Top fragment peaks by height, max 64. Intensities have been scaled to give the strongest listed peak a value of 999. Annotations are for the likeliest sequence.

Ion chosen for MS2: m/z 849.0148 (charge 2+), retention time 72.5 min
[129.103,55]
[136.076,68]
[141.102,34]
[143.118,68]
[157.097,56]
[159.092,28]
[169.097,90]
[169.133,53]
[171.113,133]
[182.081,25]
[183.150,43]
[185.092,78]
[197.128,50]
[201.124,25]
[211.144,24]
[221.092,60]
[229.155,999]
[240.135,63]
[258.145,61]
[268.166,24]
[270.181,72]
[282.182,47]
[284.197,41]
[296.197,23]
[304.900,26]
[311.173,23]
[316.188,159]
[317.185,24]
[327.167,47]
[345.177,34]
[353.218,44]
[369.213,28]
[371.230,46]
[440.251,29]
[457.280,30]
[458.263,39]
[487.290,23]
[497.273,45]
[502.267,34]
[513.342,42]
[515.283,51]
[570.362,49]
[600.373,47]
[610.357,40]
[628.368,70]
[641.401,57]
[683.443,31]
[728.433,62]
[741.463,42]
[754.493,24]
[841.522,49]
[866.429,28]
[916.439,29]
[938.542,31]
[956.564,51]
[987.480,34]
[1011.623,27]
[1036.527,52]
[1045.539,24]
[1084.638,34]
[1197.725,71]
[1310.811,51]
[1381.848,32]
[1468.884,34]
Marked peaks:
229.16: y2
316.19: y3
171.11: b2
185.09: int(SP)
1197.73: b12
628.37: b7
143.12: a2
240.14: int(GLS-H2O)
258.15: int(GLS)
157.10: int(SP-CO)
1310.81: b13
515.28: b6
600.37: a7
371.23: b4
497.27: b6-H2O
353.22: b4-H2O
284.20: b3
610.36: b7-H2O
458.26: b5
1468.88: b15
1084.64: b11
345.18: int(GLSS)
1381.85: b14
938.54: b10-H2O
457.28: int(LSQK)
440.25: b5-H2O
369.21: y4-H2O
201.12: int(LS)
211.14: y2-H2O
487.29: a6
Leading candidate: IGLSSGLLSQKLIASPL
Confidence in the match: 50%
Other contenders: IGLSSGLISQKLIASPL - 50%
Observed mass: 1696.015 Da

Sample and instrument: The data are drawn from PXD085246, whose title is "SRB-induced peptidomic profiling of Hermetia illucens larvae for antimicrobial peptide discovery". In terms of species, the sample is from Hermetia illucens. Recorded for this sample: material: whole larvae; time: fifth-instar larvae, 24 h after challenge; treatment: untreated control; extract: 8 M urea lysate, ultrafiltration filtrate (peptides). Enzyme field: none; sample not digested. Setup: Q Exactive HF-X, HCD.